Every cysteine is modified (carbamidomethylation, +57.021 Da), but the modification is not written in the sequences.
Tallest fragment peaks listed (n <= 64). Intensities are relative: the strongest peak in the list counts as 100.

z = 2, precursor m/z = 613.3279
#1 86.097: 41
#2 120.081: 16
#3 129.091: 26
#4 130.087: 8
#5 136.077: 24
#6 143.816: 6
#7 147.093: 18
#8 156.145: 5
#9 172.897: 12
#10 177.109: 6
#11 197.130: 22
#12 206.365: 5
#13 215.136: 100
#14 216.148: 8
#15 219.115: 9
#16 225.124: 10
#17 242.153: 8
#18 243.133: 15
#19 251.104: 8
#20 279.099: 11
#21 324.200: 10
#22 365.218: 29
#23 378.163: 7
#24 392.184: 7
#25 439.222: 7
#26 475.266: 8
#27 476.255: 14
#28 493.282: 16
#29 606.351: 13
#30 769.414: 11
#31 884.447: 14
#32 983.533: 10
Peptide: EIVDYIQFAK (99%)
Monoisotopic mass: 1224.6390 Da
Precursor error: +1.8 ppm
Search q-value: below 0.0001
From protein: Lysine decarboxylase (cad, A0A0H2ZRA0)
Species: Streptococcus pneumoniae
Peaks accounted for:
  86.10 imm L/I
  120.08 imm F
  130.09 y1-17
  136.08 imm Y
  215.14 a2
  225.12 b2-18
  243.13 b2
  279.10 DY internal
  365.22 y3
  378.16 VDY internal
  439.22 b4-18
  475.27 y4-18
  476.26 y4-17
  493.28 y4
  606.35 y5
  769.41 y6
  884.45 y7
  983.53 y8

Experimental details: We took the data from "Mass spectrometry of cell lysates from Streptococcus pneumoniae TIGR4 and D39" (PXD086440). The study's record names Streptococcus pneumoniae TIGR4 and Streptococcus pneumoniae D39. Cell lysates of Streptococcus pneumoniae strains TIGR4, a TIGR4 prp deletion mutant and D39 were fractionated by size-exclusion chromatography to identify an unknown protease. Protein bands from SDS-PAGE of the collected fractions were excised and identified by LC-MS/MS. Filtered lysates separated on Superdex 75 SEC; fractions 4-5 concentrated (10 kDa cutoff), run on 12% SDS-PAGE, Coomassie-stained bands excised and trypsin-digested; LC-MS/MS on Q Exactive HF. Digested with trypsin. Instrument for these spectra: Q Exactive HF.